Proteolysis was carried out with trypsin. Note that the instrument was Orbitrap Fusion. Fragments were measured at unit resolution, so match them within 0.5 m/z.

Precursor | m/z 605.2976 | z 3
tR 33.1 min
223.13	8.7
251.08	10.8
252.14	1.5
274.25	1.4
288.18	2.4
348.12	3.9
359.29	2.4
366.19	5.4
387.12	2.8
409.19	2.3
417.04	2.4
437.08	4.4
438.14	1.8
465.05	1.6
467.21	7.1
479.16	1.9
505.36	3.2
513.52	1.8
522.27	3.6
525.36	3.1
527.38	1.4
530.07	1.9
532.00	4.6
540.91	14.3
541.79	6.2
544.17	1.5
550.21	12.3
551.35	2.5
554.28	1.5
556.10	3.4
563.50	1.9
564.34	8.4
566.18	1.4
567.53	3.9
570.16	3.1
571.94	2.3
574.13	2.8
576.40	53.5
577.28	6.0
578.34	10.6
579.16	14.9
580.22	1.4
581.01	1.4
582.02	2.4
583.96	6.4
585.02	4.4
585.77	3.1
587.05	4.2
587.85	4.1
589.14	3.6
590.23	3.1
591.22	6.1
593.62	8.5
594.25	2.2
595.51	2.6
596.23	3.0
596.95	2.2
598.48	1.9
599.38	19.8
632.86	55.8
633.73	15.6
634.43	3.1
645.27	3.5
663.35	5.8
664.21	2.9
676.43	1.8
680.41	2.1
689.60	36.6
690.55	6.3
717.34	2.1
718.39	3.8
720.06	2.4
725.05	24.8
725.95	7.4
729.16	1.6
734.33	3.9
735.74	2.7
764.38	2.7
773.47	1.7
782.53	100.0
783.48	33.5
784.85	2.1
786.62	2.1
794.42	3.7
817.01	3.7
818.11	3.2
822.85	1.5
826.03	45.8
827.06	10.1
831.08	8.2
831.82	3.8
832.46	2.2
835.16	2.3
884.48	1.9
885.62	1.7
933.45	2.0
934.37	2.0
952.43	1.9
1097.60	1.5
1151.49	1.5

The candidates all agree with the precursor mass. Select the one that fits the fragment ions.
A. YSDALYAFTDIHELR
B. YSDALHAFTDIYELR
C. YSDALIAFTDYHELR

Answer: C
How many b and y ions does each candidate match? 13 for A, 13 for B and 23 for C.

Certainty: 99%
Assignments: {"y13++": 782.53, "y10++": 632.86, "y9++": 576.40, "y14++": 826.03, "y11++": 689.60, "y12++": 725.05, "precursor-H2O+++": 599.38, "y8++": 540.91, "b5": 550.21, "b2": 251.08, "a2": 223.13, "y7++": 467.21, "b6": 663.35, "b3": 366.19, "b4": 437.08, "b3-H2O": 348.12, "b7": 734.33, "b6 isotope": 664.21, "b5 isotope": 551.35, "y2": 288.18, "y6": 832.46, "y5": 717.34, "y7": 933.45}